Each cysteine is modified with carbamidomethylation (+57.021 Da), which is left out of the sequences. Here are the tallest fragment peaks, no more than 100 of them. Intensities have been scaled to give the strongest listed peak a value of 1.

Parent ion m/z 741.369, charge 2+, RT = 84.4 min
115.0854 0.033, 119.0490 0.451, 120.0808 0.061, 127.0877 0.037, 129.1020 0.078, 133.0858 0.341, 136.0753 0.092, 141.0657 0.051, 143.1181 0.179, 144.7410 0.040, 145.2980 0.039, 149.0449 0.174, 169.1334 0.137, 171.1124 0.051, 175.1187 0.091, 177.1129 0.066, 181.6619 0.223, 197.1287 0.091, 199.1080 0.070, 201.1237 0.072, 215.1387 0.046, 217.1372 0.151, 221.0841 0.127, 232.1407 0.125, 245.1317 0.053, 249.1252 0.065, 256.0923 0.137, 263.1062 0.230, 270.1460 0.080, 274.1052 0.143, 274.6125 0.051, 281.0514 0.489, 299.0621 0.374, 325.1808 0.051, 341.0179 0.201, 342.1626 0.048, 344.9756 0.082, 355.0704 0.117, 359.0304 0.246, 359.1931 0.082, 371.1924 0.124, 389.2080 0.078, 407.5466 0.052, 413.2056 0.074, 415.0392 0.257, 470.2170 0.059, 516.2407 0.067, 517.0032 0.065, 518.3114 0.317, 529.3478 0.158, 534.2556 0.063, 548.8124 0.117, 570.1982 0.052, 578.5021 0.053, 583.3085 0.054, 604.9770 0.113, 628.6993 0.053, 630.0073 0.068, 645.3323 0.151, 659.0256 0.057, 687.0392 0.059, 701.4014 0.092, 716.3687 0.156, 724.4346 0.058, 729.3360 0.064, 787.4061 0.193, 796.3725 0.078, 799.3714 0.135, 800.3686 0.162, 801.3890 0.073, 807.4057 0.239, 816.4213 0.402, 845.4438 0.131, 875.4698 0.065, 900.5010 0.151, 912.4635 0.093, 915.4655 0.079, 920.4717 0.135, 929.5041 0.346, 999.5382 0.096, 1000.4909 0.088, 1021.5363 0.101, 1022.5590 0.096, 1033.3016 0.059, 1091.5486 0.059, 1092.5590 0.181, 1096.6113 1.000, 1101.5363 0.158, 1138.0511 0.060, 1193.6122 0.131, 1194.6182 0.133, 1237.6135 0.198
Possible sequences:
#1 LMSETLSSDPVFR, 0.90
Modifications: none | Elemental formula: C64H104N16O22S | Calculated monoisotopic mass: 1480.7232 Da | Explained intensity: 11% | Backbone bonds with an ion: 6 of 12 | Protein match: Serine/threonine-protein kinase PknE (pknE, P9WI77) | Residues: 46-58 | Neutral mass: 1480.723 Da | Order not fixed by the main ion series: L1-M2, S3-E4, S7-D9, P10-F12
Fragment assignments: 120.08 imm. F; 175.12 y1; 217.14 a2; 245.13 b2; 518.31 y4; 807.41 y7; 920.47 y8; 1021.54 y9; 1237.61 y11
Probably co-isolated: GTDIPVIAAGGIADGR, 2+, precursor 741.90. Ions: 232.14 y2; 274.11 b3; 583.31 b6; 645.33 y7; 716.37 y8; 787.41 y9; 1096.61 y12

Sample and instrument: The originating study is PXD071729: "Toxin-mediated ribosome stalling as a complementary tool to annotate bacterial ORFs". Organism(s): Mycobacterium tuberculosis H37Rv. The digesting enzyme was trypsin. MS used: Orbitrap Eclipse.